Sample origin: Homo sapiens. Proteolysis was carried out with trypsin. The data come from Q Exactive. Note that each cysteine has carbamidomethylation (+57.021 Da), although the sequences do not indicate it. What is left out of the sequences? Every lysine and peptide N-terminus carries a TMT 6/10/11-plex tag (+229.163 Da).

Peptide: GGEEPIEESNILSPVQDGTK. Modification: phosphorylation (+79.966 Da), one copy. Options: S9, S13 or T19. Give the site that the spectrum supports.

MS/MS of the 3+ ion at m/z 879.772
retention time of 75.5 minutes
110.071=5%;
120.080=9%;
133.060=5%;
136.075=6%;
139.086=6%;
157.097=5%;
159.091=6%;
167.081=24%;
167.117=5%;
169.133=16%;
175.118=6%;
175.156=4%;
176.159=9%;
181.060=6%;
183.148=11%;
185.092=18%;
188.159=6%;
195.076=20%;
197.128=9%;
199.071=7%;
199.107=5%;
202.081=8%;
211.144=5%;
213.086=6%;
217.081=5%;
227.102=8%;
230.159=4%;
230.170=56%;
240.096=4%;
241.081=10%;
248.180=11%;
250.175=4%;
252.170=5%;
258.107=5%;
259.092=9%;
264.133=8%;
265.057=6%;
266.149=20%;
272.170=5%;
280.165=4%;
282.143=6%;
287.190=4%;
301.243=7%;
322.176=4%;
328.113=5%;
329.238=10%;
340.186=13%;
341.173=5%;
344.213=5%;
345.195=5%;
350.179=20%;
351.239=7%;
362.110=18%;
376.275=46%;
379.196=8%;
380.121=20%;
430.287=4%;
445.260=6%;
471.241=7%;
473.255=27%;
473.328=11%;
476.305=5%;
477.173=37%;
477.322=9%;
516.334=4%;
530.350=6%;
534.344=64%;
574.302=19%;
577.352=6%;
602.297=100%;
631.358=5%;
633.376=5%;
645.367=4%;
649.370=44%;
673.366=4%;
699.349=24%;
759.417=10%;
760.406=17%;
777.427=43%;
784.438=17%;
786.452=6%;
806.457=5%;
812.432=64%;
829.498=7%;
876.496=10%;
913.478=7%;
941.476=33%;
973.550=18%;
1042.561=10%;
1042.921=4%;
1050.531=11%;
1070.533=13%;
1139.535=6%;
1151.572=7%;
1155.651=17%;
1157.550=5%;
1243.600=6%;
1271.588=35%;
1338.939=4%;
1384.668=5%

The site that agrees with b9+ at 1157.550, b10+ at 1271.588 and b11+ at 1384.668 is S13 and not S9. S13 fits y3+ at 534.344, y4+ at 649.370 and y5+ at 777.427; the alternative, T19, fails to. The site turns out to be S13: GGEEPIEESNILS[Phospho]PVQDGTK.

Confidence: 0.99
Labelled peaks: 169.133 int PV-CO | 183.148 int PI-CO | 197.128 int PV | 199.071 int ES-H2O | 199.107 int EP-CO | 202.081 int SN | 211.144 int PI | 217.081 int ES | 227.102 int EP | 230.159 y2-H2O++ | 230.170 cleaved tag | 241.081 int EE-H2O | 259.092 int EE | 265.057 int S[Phospho]P | 287.190 b1+ | 322.176 int EPI-H2O | 340.186 int EPI | 344.213 b2+ | 376.275 y1+ | 445.260 a3+ | 473.255 b3+ | 477.322 y2+ | 516.334 y3-H2O+ | 534.344 y3+ | 574.302 a4+ | 602.297 b4+ | 631.358 y4-H2O+ | 649.370 y4+ | 699.349 b5+ | 759.417 y5-H2O+ | 760.406 y5-NH3+ | 777.427 y5+ | 784.438 a6+ | 812.432 b6+ | 876.496 y6+ | 913.478 a7+ | 941.476 b7+ | 973.550 y7+ | 1042.561 y8-H3PO4+ | 1139.535 b9-H2O+ | 1155.651 y9-H3PO4+ | 1157.550 b9+ | 1243.600 a10+ | 1271.588 b10+ | 1384.668 b11+